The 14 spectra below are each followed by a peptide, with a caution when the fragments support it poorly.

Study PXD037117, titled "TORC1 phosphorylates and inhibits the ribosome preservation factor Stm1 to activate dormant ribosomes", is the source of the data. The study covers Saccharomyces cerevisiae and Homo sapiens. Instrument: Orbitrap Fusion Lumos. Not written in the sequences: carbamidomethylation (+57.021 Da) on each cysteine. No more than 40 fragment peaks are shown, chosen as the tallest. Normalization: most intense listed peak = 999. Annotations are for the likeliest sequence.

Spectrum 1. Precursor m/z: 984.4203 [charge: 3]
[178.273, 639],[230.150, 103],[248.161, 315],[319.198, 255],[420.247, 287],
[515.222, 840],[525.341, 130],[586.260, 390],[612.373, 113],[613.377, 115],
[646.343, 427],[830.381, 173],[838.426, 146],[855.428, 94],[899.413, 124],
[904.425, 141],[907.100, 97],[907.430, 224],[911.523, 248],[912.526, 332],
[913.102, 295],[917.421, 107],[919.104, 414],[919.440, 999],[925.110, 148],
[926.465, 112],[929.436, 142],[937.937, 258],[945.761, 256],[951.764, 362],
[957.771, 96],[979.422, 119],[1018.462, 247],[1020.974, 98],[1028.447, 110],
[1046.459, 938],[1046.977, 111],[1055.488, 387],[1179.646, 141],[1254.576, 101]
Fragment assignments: no assignments
Proposed peptide: no confident match

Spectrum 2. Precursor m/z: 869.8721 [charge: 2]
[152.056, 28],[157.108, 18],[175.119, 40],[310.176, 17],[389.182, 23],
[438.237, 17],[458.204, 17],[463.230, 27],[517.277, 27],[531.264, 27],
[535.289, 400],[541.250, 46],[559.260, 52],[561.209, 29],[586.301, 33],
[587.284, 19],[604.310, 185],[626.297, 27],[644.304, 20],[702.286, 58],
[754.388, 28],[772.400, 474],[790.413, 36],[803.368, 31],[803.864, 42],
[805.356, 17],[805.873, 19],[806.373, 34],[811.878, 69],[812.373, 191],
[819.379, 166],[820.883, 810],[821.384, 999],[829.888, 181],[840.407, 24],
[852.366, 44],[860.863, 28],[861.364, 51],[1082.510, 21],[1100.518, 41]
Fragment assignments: no assignments
Proposed peptide: no peptide assigned

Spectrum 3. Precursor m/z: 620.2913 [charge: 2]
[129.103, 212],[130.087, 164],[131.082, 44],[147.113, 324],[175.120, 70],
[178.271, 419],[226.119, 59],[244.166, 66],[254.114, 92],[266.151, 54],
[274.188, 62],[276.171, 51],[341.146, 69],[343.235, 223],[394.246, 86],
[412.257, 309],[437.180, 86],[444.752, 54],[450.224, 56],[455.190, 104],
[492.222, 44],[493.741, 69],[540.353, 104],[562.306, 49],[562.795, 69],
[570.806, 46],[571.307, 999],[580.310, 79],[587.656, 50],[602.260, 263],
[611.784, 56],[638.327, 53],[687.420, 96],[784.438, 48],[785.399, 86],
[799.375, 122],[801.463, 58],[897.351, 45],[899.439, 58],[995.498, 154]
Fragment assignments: no assignments
Proposed peptide: unidentified

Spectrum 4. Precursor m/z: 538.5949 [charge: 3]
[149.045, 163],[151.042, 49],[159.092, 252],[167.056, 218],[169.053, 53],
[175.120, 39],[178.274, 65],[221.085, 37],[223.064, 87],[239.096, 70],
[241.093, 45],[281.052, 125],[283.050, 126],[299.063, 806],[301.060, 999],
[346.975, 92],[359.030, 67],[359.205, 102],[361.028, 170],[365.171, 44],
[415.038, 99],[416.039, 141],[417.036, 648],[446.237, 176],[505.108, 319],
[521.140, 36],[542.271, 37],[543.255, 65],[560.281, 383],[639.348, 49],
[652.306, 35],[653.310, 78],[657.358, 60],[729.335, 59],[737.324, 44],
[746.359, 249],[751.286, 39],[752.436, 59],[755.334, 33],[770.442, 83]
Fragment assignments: no assignments
Proposed peptide: no peptide assigned

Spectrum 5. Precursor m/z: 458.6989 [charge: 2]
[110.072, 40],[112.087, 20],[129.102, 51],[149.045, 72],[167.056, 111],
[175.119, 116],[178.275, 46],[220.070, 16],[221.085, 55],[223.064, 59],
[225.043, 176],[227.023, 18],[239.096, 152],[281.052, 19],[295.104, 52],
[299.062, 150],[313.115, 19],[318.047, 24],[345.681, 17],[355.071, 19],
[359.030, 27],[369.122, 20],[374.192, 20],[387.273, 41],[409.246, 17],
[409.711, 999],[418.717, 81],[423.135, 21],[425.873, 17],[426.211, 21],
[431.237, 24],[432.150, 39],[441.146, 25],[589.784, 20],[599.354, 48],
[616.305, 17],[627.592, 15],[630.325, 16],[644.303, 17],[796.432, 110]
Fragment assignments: no assignments
Proposed peptide: no peptide assigned

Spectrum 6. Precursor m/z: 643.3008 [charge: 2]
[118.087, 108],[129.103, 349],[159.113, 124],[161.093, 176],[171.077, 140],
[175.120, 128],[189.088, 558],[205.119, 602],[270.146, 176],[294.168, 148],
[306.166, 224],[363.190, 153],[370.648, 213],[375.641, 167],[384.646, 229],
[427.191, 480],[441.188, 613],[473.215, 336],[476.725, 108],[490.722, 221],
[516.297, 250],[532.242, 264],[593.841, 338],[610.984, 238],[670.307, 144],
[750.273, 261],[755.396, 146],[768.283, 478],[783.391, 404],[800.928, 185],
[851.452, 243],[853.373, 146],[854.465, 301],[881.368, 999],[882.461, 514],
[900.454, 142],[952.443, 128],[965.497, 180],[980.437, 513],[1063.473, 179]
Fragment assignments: 118.087 (y1 +V); 205.119 (y2 +S); 306.166 (y3 +T); 294.168 (b2 +RH); 768.283 (b6); 384.646 (b6²⁺); 881.368 (b7 +L); 441.188 (b7²⁺); 980.437 (b8 +V); 490.722 (b8²⁺); 363.190 (b3-H3PO4); 670.307 (b6-H3PO4); 750.273 (b6-H2O); 375.641 (b6-H2O²⁺); 783.391 (b7-H3PO4); 882.461 (b8-H3PO4); 1063.473 (b9-H2O); 532.242 (b9-H2O²⁺); 853.373 (a7); 952.443 (a8); 161.093 (TS-CO internal); 171.077 (TS-H2O internal); 189.088 (TS internal)
Proposed peptide: RHS[+79.9663]GSYLVTSV
Conf.: 0.90
Runners-up: RHSGS[+79.9663]YLVTSV - 0.05
Molecular formula: C52H85N16O20P; Mass error: +0.5 ppm; Explained intensity: 65%; Bond coverage: 6 of 10

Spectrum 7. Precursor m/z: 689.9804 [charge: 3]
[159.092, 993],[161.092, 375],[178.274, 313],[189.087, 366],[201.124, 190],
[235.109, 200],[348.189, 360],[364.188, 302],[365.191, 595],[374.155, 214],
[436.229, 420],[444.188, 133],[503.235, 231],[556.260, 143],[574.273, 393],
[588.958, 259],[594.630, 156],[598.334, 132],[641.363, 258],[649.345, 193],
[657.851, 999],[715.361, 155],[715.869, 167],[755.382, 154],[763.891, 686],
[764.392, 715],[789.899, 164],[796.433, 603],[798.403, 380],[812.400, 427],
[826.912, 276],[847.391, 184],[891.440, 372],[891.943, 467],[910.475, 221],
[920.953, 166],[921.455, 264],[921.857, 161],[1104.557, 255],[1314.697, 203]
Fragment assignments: 348.189 (y3 +SNK); 598.334 (y5 +HL); 796.433 (y7 +PT); 910.475 (y8 +N); 1104.557 (y10 +GH); 1314.697 (y12 +PI); 657.851 (y12²⁺); 715.361 (y13²⁺ +D); 763.891 (y14²⁺ +P); 847.391 (y15²⁺ +S[+79.9663]); 189.087 (b2 +ST); 755.382 (y14-NH3²⁺); 798.403 (y15-H3PO4²⁺); 891.440 (y16-H3PO4²⁺); 444.188 (b4-H3PO4); 161.092 (a2); 201.124 (LS internal); 159.092 (imm W); 715.869 (y13²⁺+i); 764.392 (y14²⁺+i); 891.943 (y16-H3PO4²⁺+i)
Proposed peptide: STWS[+79.9663]PDPIGHNPTHLSNK
Conf.: 0.99
Runners-up: none found
Molecular formula: C87H131N26O31P; Mass error: -0.8 ppm; Explained intensity: 61%; Bond coverage: 10 of 17

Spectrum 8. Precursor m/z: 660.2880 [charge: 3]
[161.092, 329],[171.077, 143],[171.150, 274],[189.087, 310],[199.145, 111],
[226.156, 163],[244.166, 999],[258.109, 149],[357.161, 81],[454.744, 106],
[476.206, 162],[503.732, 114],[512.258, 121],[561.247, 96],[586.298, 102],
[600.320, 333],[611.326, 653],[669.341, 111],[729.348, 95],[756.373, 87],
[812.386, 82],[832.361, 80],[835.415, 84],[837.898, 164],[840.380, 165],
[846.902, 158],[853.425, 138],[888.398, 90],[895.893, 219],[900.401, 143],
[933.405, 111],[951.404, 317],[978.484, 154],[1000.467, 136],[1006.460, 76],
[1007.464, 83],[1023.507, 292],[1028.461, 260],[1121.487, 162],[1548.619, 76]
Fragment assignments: no assignments
Proposed peptide: not identified

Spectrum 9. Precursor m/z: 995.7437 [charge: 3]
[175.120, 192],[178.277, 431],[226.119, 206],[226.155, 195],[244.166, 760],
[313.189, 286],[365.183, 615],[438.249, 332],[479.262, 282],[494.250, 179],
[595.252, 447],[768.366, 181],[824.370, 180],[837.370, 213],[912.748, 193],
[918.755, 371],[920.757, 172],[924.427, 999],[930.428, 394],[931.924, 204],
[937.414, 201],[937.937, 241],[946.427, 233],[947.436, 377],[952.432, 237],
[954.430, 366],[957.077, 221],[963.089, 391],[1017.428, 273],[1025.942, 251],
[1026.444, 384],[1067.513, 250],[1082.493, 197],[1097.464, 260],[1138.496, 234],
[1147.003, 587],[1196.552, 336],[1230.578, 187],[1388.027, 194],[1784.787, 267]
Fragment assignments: no assignments
Proposed peptide: unidentified

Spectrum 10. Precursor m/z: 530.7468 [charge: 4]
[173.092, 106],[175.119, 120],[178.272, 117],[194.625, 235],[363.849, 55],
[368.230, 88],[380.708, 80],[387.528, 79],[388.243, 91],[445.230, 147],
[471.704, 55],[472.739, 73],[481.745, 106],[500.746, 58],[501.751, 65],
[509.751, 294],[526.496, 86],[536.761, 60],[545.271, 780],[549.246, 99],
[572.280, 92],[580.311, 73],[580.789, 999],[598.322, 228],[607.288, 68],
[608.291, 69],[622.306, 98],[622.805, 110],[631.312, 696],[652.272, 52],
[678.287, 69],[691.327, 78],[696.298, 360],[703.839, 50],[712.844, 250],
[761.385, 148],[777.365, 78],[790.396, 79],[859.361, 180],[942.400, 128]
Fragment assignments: 175.119 (y1 +R); 388.243 (y3 +GR); 194.625 (y3²⁺); 380.708 (y6²⁺ +KED); 445.230 (y7²⁺ +E); 509.751 (y8²⁺ +E); 545.271 (y9²⁺ +A); 363.849 (y9³⁺); 580.789 (y10²⁺ +A); 387.528 (y10³⁺); 631.312 (y11²⁺ +T); 712.844 (y12²⁺ +Y); 777.365 (y13²⁺ +E); 696.298 (b6); 859.361 (b7 +Y); 500.746 (y8-H2O²⁺); 536.761 (y9-NH3²⁺); 572.280 (y10-NH3²⁺); 622.306 (y11-H2O²⁺); 622.805 (y11-NH3²⁺); 703.839 (y12-H2O²⁺); 368.230 (b4-H3PO4); 549.246 (b5-H2O); 598.322 (b6-H3PO4); 678.287 (b6-H2O); 761.385 (b7-H3PO4); 942.400 (b8-H2O); 471.704 (b8-H2O²⁺); 526.496 (prec-NH3⁴⁺); 173.092 (TA internal)
Proposed peptide: KGS[+79.9663]ITEYTAAEEKEDGRR
Conf.: 0.95
Runners-up: none found
Molecular formula: C84H139N26O36P; Mass error: -0.1 ppm; Explained intensity: 88%; Bond coverage: 10 of 17

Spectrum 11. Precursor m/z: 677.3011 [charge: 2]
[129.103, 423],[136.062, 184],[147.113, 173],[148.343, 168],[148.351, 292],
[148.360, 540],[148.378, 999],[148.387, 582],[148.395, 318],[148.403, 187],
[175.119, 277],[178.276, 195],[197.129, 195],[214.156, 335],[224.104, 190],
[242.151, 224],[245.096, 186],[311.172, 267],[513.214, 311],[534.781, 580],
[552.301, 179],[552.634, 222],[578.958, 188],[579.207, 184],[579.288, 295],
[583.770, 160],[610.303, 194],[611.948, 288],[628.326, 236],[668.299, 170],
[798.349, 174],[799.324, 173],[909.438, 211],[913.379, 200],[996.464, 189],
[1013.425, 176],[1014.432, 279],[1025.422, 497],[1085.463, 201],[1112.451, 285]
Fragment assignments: no assignments
Proposed peptide: unassigned

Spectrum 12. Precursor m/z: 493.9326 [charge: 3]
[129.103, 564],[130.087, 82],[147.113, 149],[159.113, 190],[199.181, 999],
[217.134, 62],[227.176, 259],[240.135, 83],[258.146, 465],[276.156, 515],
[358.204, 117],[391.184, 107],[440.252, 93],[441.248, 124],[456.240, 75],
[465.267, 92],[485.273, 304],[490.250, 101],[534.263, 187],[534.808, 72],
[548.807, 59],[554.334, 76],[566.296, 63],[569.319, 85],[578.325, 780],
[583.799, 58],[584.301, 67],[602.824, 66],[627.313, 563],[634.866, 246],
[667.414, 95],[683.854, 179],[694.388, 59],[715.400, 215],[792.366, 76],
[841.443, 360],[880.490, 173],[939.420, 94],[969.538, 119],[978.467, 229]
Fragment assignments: 147.113 (y1 +K); 276.156 (y2 +E); 391.184 (y3 +D); 490.250 (y4 +V); 715.400 (y6 +PK); 358.204 (y6²⁺); 939.420 (y8 +GS[+79.9663]); 534.263 (y9²⁺ +K); 583.799 (y10²⁺ +V); 627.313 (y11²⁺ +S); 683.854 (y12²⁺ +L); 456.240 (y12³⁺); 227.176 (b2 +LL); 602.824 (b11²⁺); 129.103 (y1-H2O); 130.087 (y1-NH3); 258.146 (y2-H2O); 841.443 (y8-H3PO4); 969.538 (y9-H3PO4); 485.273 (y9-H3PO4²⁺); 534.808 (y10-H3PO4²⁺); 578.325 (y11-H3PO4²⁺); 634.866 (y12-H3PO4²⁺); 667.414 (b7-H3PO4); 199.181 (a2); 440.252 (PKVD internal); 584.301 (y10²⁺+i)
Proposed peptide: LLSVKGS[+79.9663]PKVDEK
Conf.: 0.99
Runners-up: none found
Molecular formula: C62H111N16O23P; Mass error: +1.0 ppm; Explained intensity: 83%; Bond coverage: 10 of 12

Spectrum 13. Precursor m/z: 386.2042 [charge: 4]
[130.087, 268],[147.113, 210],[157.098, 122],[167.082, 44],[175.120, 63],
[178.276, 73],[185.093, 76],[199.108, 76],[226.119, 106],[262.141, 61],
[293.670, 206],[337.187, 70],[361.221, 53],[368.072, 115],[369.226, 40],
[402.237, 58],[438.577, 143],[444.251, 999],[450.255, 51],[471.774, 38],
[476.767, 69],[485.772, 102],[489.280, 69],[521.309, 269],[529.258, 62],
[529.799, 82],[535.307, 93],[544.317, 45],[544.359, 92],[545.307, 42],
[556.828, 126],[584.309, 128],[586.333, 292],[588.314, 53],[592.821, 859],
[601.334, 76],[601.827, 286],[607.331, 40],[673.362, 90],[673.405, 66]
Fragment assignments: no assignments
Proposed peptide: unidentified

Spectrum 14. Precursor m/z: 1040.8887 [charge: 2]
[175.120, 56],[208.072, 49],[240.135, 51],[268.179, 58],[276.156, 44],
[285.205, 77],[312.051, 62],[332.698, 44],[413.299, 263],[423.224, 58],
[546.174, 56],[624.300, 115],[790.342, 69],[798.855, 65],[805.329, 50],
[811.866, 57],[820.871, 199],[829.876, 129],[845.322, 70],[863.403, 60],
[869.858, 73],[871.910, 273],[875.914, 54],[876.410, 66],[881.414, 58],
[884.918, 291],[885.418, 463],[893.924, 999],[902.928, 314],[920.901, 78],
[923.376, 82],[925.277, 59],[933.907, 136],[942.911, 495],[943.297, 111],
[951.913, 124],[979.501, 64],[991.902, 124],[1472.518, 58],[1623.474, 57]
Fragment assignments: no assignments
Proposed peptide: unidentified